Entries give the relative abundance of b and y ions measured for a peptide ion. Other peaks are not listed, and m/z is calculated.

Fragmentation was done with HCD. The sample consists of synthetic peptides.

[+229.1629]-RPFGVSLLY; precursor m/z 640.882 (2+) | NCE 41
182.081, 23 = y1
295.165, 14 = y2
344.211, 10 = b4++
386.271, 22 = b1
393.745, 13 = b5++
437.261, 100 = b6++
493.803, 29 = b7++
550.345, 6 = b8++
630.393, 2 = b3
687.414, 12 = b4
786.482, 12 = b5
873.514, 66 = b6
895.492, 1 = y8
986.598, 29 = b7
1099.682, 3 = b8

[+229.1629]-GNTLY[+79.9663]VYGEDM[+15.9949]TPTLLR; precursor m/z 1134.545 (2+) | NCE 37
175.119, 75 = y1
287.192, 29 = b1
288.203, 15 = y2
401.235, 46 = b2
401.287, 14 = y3
502.282, 62 = b3
599.388, 100 = y5
615.366, 65 = b4
700.435, 19 = y6
847.471, 16 = y7
858.396, 54 = b5
957.464, 31 = b6
1120.528, 26 = b7
1148.562, 4 = y10
1177.549, 9 = b8
1306.592, 12 = b9
1311.625, 5 = y11
1421.619, 14 = b10

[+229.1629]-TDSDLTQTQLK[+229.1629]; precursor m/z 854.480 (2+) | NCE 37
331.218, 15 = b1
376.276, 62 = y1
446.245, 59 = b2
489.360, 34 = y2
533.277, 10 = b3
617.418, 21 = y3
648.304, 100 = b4
718.466, 30 = y4
761.388, 29 = b5
846.525, 16 = y5
862.436, 23 = b6
947.572, 18 = y6
990.494, 22 = b7
1060.656, 22 = y7
1091.542, 12 = b8
1219.600, 16 = b9
1262.715, 12 = y9
1332.684, 9 = b10
1377.742, 6 = y10

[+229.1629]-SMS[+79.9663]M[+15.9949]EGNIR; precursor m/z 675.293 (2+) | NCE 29
175.119, 95 = y1
288.203, 37 = y2
317.202, 27 = b1
402.246, 11 = y3
448.243, 23 = b2
459.267, 100 = y4
588.310, 20 = y5
735.345, 38 = y6
891.319, 19 = b5
1062.383, 17 = b7
1175.468, 13 = b8